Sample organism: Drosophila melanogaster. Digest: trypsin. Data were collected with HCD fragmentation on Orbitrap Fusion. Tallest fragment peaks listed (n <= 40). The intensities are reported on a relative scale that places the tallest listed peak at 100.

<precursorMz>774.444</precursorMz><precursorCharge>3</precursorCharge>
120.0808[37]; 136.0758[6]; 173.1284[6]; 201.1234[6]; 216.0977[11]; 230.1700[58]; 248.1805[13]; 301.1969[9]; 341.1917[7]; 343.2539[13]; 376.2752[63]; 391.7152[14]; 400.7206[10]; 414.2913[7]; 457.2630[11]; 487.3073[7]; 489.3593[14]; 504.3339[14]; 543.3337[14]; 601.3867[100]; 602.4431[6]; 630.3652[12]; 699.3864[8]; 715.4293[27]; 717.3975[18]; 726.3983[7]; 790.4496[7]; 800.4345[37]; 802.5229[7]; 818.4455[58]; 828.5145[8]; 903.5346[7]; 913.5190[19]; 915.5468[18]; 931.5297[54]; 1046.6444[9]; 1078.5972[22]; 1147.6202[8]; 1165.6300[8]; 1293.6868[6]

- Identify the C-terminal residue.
  K, lysine.

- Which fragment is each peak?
  376.28	y1
504.33	y2
601.39	y3
301.20	y3++
715.43	y4
828.51	y5
915.55	y6
343.25	b1
414.29	b2
543.33	b3
630.37	b4
717.40	b5
818.45	b6
931.53	b7
1078.60	b8
1165.63	b9
1293.69	b10
487.31	y2-NH3
699.39	b5-H2O
800.43	b6-H2O
913.52	b7-H2O
1147.62	b9-H2O
790.45	a6
903.53	a7
173.13	int. IS-CO
201.12	int. IS
216.10	int. SQ
120.08	immonium F
230.17	tag ion

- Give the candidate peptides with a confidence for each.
  (+229.16)-LAESSTLFSQISLNPQK(+229.16) [99%]